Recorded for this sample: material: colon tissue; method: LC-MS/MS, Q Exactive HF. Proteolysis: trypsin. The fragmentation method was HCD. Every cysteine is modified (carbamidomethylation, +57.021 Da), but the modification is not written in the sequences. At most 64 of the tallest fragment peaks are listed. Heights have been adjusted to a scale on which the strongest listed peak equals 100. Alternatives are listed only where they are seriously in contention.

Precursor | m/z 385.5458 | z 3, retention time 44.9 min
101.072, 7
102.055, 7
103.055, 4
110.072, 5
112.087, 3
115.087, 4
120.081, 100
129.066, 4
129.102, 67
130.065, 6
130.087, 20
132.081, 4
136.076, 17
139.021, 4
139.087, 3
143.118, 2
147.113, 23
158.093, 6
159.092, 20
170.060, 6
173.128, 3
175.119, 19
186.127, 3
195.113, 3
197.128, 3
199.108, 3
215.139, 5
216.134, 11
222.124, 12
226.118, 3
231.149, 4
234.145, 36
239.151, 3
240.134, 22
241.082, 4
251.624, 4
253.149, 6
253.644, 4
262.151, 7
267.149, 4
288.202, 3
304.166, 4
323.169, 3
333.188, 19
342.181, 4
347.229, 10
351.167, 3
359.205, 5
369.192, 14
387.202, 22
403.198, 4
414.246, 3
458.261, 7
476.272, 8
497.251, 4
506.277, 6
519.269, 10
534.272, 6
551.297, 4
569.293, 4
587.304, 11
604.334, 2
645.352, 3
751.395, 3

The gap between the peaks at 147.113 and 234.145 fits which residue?
Observed difference: 87.032. Matching residue: serine (S). Residue mass: 87.032.

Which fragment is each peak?
120.081,b2-H2O++
129.102,y1-H2O
234.145,y2
147.113,y1
387.202,b3-NH3
240.134,b2-NH3
130.087,y1-NH3
587.304,y5-NH3
216.134,y2-H2O
347.229,y3
476.272,y4
102.055,Imm-E
101.072,a1
458.261,y4-H2O
534.272,b4-NH3
267.149,b4-H2O++
551.297,b4
239.151,b2-H2O
751.395,y6
604.334,y5

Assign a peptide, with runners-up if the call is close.
- QKFFQELSK (99%)

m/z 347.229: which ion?
The annotation at m/z 347.229 is y3, which stands for the last 3 residues (LSK), charge 1+.